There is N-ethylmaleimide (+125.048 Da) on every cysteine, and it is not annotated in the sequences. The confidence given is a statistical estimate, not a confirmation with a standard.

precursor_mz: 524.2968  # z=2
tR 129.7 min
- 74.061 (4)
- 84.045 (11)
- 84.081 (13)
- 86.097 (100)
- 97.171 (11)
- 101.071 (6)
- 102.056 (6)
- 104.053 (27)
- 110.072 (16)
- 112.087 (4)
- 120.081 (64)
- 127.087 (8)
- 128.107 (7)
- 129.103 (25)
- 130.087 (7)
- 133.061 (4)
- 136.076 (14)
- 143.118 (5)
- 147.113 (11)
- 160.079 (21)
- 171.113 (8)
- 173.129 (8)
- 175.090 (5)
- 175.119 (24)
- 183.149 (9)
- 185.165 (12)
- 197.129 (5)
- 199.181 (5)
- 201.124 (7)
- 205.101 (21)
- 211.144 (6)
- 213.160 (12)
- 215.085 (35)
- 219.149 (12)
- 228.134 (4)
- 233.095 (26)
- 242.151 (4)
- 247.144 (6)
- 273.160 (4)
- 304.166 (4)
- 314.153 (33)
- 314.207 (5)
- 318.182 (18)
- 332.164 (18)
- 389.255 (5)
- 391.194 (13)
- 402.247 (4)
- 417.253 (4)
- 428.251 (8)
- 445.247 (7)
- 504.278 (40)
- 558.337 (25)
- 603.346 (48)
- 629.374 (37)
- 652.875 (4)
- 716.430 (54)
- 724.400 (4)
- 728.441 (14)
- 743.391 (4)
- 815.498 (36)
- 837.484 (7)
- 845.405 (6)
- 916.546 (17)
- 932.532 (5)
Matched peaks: 175.119: y1 +R | 391.194: y3 +TD | 504.278: y4 +L | 603.346: y5 +V | 716.430: y6 +L | 815.498: y7 +V | 916.546: y8 +T | 233.095: b2 +MT | 332.164: b3 +V | 445.247: b4 +L | 215.085: b2-H2O | 314.153: b3-H2O | 205.101: a2 | 304.166: a3 | 417.253: a4 | 173.129: int TV-CO | 185.165: int VL-CO | 201.124: int TV | 213.160: int VL | 314.207: int TVL | 74.061: T immonium | 86.097: L/I immonium | 104.053: M immonium | 112.087: R-NH3 immonium
Shortlist: {"MTVLVLTDR": 0.99}
PTMs: none; Error: -0.4 ppm; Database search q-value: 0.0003; From protein: Ubiquitin conjugation factor E4 B (Ube4B, Q9VK44); Location: 385-393; Species: Drosophila melanogaster; Residues whose order the peaks leave open: T7-D8

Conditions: Taxon: Drosophila melanogaster. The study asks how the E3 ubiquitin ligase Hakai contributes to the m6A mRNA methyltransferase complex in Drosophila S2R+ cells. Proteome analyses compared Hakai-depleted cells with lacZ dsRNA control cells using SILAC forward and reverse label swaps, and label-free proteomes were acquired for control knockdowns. Sample conditions: strain: S2R+; material: cells; genotype: control knockdown (lacZ dsRNA). For digestion, trypsin was used. Which instrument and fragmentation? Q Exactive Plus and HCD.